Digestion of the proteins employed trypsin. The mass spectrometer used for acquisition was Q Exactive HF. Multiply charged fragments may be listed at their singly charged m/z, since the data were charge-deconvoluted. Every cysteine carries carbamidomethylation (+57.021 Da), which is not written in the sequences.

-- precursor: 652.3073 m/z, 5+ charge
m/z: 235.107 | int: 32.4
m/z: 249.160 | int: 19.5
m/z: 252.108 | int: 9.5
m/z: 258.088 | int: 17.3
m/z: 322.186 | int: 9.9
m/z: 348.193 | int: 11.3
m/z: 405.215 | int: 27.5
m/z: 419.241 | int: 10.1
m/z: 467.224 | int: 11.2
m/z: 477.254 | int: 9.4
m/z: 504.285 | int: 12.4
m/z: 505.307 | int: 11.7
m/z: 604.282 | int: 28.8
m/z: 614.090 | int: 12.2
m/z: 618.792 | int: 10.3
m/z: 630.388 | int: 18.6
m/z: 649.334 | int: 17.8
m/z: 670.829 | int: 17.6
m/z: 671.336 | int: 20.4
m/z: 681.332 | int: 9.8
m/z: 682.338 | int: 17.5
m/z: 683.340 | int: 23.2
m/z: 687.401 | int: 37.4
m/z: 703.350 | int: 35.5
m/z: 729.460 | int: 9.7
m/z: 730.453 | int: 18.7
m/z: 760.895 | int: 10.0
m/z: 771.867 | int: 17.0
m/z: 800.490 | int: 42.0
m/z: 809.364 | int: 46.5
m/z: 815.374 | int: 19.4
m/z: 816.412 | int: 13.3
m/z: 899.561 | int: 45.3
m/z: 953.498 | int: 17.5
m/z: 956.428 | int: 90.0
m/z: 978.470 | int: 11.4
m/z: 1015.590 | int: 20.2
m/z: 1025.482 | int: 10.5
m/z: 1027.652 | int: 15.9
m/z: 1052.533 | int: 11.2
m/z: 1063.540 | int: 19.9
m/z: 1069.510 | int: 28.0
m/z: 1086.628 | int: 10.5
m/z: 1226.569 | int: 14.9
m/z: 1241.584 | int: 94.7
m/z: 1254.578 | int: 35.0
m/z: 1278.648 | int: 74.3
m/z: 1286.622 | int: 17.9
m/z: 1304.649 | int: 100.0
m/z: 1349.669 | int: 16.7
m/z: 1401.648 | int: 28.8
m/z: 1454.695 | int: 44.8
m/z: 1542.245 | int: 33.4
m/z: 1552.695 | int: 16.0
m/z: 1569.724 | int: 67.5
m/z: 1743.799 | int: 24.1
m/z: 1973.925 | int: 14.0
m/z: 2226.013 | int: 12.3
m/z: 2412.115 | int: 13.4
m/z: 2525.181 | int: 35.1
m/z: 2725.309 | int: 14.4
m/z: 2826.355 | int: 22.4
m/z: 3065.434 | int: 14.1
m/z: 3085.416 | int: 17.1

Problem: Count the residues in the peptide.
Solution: Its length is 28 residues.

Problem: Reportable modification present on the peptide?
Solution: Nope.

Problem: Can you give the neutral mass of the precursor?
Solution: 3256.500 Da, where the mass equals 5 times (m/z − 1.00728).

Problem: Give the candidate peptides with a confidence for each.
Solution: SSPCTSIIVSHDSGFLDNVCQHIVHYER, firm

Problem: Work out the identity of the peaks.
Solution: 467.22 (y3), 604.28 (y4), 703.35 (y5), 953.50 (y7), 477.25 (y7(2+)), 1241.58 (y9), 670.83 (y10(2+)), 1454.70 (y11), 1569.72 (y12), 1973.93 (y16), 2226.01 (y18), 2412.12 (y20), 2525.18 (y21), 2725.31 (y23), 2826.36 (y24), 1063.54 (y8-18), 1552.70 (y12-17), 978.47 (y16-18(2+)), 1254.58 (y21-17(2+)), 405.22 (internal-SGFL), 671.34 (y10(2+) iso1)

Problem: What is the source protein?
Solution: Elongation factor 3 (SMACR_03040, A0A8S8ZNZ7), residues 600 to 627.